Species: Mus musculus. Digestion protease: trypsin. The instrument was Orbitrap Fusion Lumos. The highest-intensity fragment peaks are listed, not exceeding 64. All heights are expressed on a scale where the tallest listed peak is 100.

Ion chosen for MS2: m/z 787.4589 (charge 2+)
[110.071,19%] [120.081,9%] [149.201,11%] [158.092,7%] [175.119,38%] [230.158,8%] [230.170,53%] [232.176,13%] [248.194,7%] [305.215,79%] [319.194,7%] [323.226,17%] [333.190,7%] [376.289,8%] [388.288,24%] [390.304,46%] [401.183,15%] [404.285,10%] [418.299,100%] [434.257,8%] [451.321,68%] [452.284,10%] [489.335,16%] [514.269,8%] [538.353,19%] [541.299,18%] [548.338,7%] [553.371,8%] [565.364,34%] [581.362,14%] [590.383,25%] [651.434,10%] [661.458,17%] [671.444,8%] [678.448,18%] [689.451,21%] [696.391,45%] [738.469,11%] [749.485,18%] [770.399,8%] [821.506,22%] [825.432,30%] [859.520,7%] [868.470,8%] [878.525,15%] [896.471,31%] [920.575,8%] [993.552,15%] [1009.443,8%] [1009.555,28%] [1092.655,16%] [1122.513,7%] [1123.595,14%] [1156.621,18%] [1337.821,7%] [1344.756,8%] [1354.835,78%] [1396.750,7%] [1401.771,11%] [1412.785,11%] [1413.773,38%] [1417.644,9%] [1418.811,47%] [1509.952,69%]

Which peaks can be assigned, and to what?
{"451.321": "y1", "565.364": "y2", "678.448": "y3", "749.485": "y4", "878.525": "y5", "993.552": "y6", "1156.621": "y7", "418.299": "b1", "581.362": "b2", "696.391": "b3", "825.432": "b4", "896.471": "b5", "1009.555": "b6", "1123.595": "b7", "548.338": "y2-NH3", "390.304": "a1", "553.371": "a2", "868.470": "a5", "305.215": "tag ion"}

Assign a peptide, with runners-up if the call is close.
[TMTpro]-LYDEALNK[TMTpro]
Confidence: 0.99

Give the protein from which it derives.
DNA-dependent protein kinase catalytic subunit (Prkdc, P97313), residues 2972 to 2979.

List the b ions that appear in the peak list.
b1, b2, b3, b4, b5, b6 and b7.

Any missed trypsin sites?
No site was missed.

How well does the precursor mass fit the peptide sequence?
A theoretical m/z of 787.4577 puts the error at +1.5 ppm.